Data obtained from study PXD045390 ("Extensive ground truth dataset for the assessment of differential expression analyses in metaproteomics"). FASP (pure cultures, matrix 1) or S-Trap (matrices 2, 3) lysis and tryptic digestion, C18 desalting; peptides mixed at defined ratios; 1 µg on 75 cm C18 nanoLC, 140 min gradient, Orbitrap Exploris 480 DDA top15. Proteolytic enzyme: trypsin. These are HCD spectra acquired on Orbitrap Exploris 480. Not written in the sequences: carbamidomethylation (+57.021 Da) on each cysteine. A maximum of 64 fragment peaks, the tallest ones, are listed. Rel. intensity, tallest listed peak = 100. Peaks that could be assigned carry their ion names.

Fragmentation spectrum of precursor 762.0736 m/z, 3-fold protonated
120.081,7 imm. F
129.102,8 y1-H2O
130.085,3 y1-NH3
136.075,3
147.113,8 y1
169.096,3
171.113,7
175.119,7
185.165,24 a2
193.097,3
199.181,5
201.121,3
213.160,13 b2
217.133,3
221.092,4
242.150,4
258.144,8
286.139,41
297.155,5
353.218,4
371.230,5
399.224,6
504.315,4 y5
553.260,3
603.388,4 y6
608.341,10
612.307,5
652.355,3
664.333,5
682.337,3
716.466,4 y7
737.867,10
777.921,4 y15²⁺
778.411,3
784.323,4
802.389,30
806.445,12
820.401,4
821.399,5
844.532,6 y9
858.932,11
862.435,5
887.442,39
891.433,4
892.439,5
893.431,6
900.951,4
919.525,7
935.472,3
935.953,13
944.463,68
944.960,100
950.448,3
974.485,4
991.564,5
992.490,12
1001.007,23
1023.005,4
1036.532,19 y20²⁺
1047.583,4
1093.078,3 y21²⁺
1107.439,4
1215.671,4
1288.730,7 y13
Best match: VLSDMAIHEPEAFGALVSAAKK, probability 90%
Precursor error: +2.5 ppm
Backbone bonds with an ion: 9 of 21
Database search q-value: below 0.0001
Measured neutral mass: 2283.199 Da
Order taken from the database: S3-I7, H8-E9, P10-F13, G14-A15, S18-K21